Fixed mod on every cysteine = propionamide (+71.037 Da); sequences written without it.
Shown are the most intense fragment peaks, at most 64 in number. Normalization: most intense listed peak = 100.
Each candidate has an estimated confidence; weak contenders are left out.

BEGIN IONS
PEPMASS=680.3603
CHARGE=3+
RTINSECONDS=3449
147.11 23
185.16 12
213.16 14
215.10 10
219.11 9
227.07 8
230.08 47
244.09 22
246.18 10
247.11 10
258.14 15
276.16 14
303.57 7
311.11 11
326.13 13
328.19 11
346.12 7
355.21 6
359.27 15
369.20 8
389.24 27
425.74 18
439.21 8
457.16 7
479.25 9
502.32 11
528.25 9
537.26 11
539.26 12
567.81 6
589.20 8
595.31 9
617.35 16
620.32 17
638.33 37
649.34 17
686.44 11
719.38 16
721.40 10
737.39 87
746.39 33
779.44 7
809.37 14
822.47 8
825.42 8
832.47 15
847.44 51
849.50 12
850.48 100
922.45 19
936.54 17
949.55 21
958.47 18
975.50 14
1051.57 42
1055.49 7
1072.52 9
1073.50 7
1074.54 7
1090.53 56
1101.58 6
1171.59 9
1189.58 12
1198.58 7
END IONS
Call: AATGHTVVLVDQTEDILEK
Confidence: firm
Chemical formula: C88H147N23O32; Monoisotopic mass: 2038.0582 Da; Precursor mass error: +0.4 ppm; Share of listed intensity explained: 66%; Bond coverage: 13 of 18; Neutral mass: 2038.059 Da; Termini: one end was not made by the enzyme; Residues whose order the peaks leave open: A1-T6
Annotated peaks:
mz,ion
147.11,y1
185.16,internal-VL-28
213.16,internal-VL
215.10,internal-VD
244.09,internal-DQ
258.14,y2-18
276.16,y2
328.19,internal-LVD
346.12,internal-TED
369.20,b8^2
389.24,y3
425.74,b9^2
479.25,y8-18^2
502.32,y4
537.26,y9-17^2
539.26,b6
617.35,y5
620.32,b7-18
638.33,b7
719.38,b8-18
737.39,b8
746.39,y6
832.47,b9-18
847.44,y7
850.48,b9
949.55,b10
958.47,y8-17
975.50,y8
1072.52,y9-18
1073.50,y9-17
1090.53,y9
1171.59,y10-18
1189.58,y10

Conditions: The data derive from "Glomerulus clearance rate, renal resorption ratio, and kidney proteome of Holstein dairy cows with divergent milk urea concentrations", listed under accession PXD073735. In terms of species, the sample is from Bos taurus. Experimental condition: strain: German Holstein; material: kidney cortex and medulla; medium: total mixed ration, 15% crude protein. The digestion used trypsin. Recorded on Q Exactive HF.